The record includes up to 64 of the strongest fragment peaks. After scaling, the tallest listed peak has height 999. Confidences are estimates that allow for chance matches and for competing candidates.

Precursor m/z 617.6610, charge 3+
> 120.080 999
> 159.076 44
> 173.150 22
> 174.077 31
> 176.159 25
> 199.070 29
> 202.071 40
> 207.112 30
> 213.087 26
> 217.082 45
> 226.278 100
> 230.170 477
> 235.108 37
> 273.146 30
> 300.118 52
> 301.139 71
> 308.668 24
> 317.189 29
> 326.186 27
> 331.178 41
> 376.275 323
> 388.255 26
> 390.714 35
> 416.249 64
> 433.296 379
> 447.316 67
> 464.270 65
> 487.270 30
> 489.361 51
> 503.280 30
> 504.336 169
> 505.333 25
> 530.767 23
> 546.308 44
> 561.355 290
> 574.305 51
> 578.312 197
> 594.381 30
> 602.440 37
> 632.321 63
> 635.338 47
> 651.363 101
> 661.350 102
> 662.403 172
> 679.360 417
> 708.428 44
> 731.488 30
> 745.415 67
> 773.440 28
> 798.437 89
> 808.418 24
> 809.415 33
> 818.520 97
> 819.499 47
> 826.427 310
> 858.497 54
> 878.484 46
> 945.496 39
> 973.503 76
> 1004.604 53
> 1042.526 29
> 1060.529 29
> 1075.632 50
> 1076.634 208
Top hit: (+229.16)-SFNTFFSETGAGK(+229.16)
P(correct): 0.99
Modifications: a TMT 6/10/11-plex tag on the N-terminus and a TMT 6/10/11-plex tag on K13; Chemical formula: C79[13C]8H129N17[15N]2O25; Calculated mass: 1849.9616 Da; Error: -0.2 ppm; Intensity explained: 71%; Cleavages seen: 11 of 12; Precursor neutral mass: 1849.961 Da; Specificity: one end was not made by the enzyme; Stretches of unproven order: S1-F2
Annotated peaks:
> 120.080 999 (Imm-F)
> 159.076 44 (internal-TG)
> 173.150 22 (unknown)
> 174.077 31 (unknown)
> 176.159 25 (unknown)
> 199.070 29 (internal-SE-H2O)
> 202.071 40 (unknown)
> 207.112 30 (internal-FS-CO)
> 213.087 26 (unknown)
> 217.082 45 (internal-SE)
> 226.278 100 (unknown)
> 230.170 477 (cleaved tag)
> 235.108 37 (internal-FS)
> 273.146 30 (unknown)
> 300.118 52 (unknown)
> 301.139 71 (unknown)
> 308.668 24 (unknown)
> 317.189 29 (unknown)
> 326.186 27 (unknown)
> 331.178 41 (unknown)
> 376.275 323 (y1)
> 388.255 26 (unknown)
> 390.714 35 (unknown)
> 416.249 64 (unknown)
> 433.296 379 (y2)
> 447.316 67 (unknown)
> 464.270 65 (b2)
> 487.270 30 (unknown)
> 489.361 51 (unknown)
> 503.280 30 (unknown)
> 504.336 169 (y3)
> 505.333 25 (unknown)
> 530.767 23 (unknown)
> 546.308 44 (unknown)
> 561.355 290 (y4)
> 574.305 51 (unknown)
> 578.312 197 (b3)
> 594.381 30 (unknown)
> 602.440 37 (unknown)
> 632.321 63 (unknown)
> 635.338 47 (unknown)
> 651.363 101 (a4)
> 661.350 102 (b4-H2O)
> 662.403 172 (y5)
> 679.360 417 (b4)
> 708.428 44 (unknown)
> 731.488 30 (unknown)
> 745.415 67 (unknown)
> 773.440 28 (y6-H2O)
> 798.437 89 (a5)
> 808.418 24 (b5-H2O)
> 809.415 33 (unknown)
> 818.520 97 (unknown)
> 819.499 47 (unknown)
> 826.427 310 (b5)
> 858.497 54 (unknown)
> 878.484 46 (y7)
> 945.496 39 (a6)
> 973.503 76 (b6)
> 1004.604 53 (unknown)
> 1042.526 29 (b7-H2O)
> 1060.529 29 (b7)
> 1075.632 50 (unknown)
> 1076.634 208 (unknown)

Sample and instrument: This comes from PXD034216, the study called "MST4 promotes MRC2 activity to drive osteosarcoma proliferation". Taxon: Homo sapiens. The sample: strain: SaOS-2; material: osteosarcoma cells; tmt mix: MST4 overexpression and empty vector control, three replicates each. Proteolytic enzyme: trypsin. Fragmentation was carried out by HCD, with Orbitrap Fusion as the instrument.